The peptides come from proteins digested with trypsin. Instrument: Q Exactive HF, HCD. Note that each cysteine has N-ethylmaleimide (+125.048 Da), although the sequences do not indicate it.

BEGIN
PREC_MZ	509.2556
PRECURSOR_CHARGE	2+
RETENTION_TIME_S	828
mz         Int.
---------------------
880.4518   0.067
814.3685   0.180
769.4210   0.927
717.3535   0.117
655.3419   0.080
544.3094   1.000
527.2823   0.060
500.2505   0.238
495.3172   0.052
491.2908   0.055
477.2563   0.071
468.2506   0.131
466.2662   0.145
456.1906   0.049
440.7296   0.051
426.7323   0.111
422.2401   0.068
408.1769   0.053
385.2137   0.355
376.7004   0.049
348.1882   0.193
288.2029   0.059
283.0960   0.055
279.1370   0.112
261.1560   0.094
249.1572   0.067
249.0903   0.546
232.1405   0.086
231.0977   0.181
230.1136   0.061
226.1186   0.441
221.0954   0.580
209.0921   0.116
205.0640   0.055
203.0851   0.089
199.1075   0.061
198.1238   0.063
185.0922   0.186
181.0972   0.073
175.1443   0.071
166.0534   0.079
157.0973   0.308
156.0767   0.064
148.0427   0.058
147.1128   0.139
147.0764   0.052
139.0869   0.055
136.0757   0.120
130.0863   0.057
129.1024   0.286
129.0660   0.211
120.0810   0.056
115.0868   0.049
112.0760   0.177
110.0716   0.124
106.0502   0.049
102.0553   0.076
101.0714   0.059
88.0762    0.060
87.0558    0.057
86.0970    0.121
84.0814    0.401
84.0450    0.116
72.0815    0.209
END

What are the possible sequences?
- M(+15.99)TPQPVSNK, very high, 99%

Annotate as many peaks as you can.
y1 = 147.1128 | y2 = 261.1560 | y3 = 348.1882 | y5 = 544.3094 | y7 = 769.4210 | y7^2 = 385.2137 | b2 = 249.0903 | y1-18 = 129.1024 | y1-17 = 130.0863 | y5-17 = 527.2823 | y6-17 = 655.3419 | y7-17^2 = 376.7004 | y8-18^2 = 426.7323 | b2-64 = 185.0922 | b4-18 = 456.1906 | a2 = 221.0954 | p-64^2 = 477.2563 | p-18^2 = 500.2505 | TP-18 internal = 181.0972 | PQ-28 internal = 198.1238 | TP internal = 199.1075 | PQ internal = 226.1186 | PQPV internal = 422.2401 | immonium V = 72.0815 | immonium Q-17 = 84.0450 | immonium K-17 = 84.0814 | immonium N = 87.0558 | immonium Q = 101.0714

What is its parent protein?
Lysozyme-like protein 7 (lys-7, O16202), residues 114 to 122.

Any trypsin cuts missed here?
Count: 0.